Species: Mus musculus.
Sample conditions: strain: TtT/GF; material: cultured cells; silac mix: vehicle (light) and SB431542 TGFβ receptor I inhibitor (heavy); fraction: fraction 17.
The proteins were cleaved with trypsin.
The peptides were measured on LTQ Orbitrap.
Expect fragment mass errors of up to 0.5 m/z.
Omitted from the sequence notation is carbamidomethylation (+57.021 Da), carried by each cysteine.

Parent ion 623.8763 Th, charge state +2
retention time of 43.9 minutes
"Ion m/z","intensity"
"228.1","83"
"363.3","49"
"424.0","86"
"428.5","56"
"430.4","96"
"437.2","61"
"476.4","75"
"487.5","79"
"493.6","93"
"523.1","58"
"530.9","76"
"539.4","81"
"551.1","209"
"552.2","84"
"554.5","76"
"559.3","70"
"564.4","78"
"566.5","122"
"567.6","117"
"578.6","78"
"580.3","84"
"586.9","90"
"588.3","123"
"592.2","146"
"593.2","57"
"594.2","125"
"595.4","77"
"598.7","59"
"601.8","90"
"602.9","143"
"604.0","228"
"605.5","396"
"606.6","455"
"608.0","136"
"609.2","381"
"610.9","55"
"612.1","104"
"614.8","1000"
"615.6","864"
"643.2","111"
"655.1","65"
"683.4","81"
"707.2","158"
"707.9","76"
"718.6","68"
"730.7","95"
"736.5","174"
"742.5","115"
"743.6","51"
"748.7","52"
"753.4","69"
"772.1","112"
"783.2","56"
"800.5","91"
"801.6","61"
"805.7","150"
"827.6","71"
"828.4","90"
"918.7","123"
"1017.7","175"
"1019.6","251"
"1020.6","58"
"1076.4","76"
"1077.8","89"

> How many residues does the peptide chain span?
A total of 11 residues.

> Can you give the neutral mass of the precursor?
Taking the proton mass 1.00728 off the m/z and then multiplying by 2 gives 1245.738 Da.

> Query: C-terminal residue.
It is lysine (K).

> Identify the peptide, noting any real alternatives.
VQTLSNQPLLK(+6), secure

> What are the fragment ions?
precursor-H2O^2 at 614.8, y9 at 1019.6, y8 at 918.7, b6 at 643.2, b4-H2O at 424.0, b2 at 228.1, y4 at 476.4, b7-H2O at 753.4, y9 13C at 1020.6

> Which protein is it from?
Cell cycle and apoptosis regulator protein 2 (Ccar2, Q8VDP4), residues 113 to 123.

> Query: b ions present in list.
b2 and b6.

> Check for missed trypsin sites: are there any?
It has none.

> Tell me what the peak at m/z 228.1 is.
m/z 228.1 is due to b2, that is, the first 2 residues (VQ), charge 1+.